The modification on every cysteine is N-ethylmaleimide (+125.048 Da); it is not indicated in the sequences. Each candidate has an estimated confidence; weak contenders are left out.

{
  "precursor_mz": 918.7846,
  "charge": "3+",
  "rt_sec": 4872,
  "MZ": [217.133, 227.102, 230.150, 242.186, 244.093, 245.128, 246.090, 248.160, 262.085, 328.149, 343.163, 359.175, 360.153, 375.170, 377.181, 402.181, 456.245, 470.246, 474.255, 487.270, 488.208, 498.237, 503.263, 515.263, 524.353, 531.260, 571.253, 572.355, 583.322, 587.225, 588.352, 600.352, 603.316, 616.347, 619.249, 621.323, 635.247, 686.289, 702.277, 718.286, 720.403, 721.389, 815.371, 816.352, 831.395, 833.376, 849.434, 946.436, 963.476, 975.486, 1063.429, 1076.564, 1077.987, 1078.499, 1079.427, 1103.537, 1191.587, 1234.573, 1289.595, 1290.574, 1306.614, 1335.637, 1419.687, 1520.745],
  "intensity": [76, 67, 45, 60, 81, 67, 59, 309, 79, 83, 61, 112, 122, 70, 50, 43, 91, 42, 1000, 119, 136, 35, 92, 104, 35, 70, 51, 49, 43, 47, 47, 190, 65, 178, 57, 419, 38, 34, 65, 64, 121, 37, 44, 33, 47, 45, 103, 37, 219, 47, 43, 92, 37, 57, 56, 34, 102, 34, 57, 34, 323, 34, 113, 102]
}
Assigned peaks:
248.160 y2
474.255 y4
621.323 y5
849.434 y7
963.476 y8
1076.564 y9
1191.587 y10
1306.614 y11
1419.687 y12
1520.745 y13
242.186 b2
503.263 b4
616.347 b5
975.486 b8
1335.637 b11
230.150 y2-H2O
456.245 y4-H2O
603.316 y5-H2O
1289.595 y11-NH3
588.352 a5
217.133 internal PF-CO
227.102 internal PE
244.093 internal DQ
245.128 internal PF
262.085 internal NM(+15.99)
328.149 internal PET
343.163 internal DLN
360.153 internal PFD
375.170 internal NM(+15.99)I
619.249 internal PFDQM
Sequences that fit:
  IKNM(+15.99)IPFDQMTIDDLNEVFPETK (70%)
  IKNMIPFDQM(+15.99)TIDDLNEVFPETK (30%)
From protein: ATP synthase peripheral stalk subunit d, mitochondrial (Atp5pd, P31399) | Observed mass: 2753.332 Da

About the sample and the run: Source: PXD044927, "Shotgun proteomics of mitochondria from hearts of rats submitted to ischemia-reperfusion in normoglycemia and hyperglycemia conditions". In terms of species, the sample is from Rattus norvegicus. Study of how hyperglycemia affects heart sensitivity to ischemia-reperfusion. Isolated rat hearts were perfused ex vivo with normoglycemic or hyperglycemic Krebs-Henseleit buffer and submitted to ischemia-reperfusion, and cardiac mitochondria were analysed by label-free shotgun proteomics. Experimental condition: material: cardiac mitochondria; treatment: ex vivo ischemia-reperfusion; medium: hyperglycemic Krebs-Henseleit buffer. Proteolysis: trypsin. Mass spectrometer used: Q Exactive HF.